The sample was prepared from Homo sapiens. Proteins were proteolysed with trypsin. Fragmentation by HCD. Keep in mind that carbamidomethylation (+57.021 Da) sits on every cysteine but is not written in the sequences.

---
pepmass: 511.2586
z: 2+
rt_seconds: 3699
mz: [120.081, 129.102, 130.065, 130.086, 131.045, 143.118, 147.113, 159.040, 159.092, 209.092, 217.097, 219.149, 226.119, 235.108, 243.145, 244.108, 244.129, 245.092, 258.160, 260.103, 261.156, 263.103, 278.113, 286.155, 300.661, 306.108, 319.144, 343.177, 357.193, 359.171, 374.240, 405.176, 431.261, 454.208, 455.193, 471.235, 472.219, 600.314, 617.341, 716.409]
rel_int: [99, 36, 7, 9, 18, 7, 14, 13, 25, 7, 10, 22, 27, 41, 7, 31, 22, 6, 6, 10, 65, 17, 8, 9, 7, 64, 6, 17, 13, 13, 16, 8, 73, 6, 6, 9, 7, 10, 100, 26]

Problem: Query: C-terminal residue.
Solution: K, that is, lysine.

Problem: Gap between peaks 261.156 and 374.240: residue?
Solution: The residue matching the gap of 113.084 is leucine or isoleucine (L/I), residue mass 113.084.

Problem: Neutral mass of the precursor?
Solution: Using (m/z − 1.00728) × 2, the mass is 1020.503 Da.

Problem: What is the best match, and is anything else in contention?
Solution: [Carbamyl]-DFVWGLNK (confidence 99%)

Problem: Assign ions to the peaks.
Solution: 147.113 = y1 +K | 261.156 = y2 +N | 374.240 = y3 +L | 431.261 = y4 +G | 617.341 = y5 +W | 716.409 = y6 +V | 159.040 = b1 +[Carbamyl]-D | 306.108 = b2 +F | 405.176 = b3 +V | 129.102 = y1-H2O | 130.086 = y1-NH3 | 243.145 = y2-H2O | 244.129 = y2-NH3 | 600.314 = y5-NH3 | 300.661 = y5-NH3^2+ | 131.045 = a1 | 278.113 = a2 | 244.108 = WG internal | 258.160 = VW-CO internal | 286.155 = VW internal | 343.177 = VWG internal | 357.193 = WGL internal | 471.235 = WGLN internal | 120.081 = imm F | 159.092 = imm W

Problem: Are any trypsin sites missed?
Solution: It has none.

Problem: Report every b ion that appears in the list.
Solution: b1, b2 and b3.

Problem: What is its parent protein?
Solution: Protein kinase C delta type (PRKCD, Q05655), residues 177 to 184.

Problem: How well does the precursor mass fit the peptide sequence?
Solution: theoretical_mz=511.2587; error=-0.2 ppm.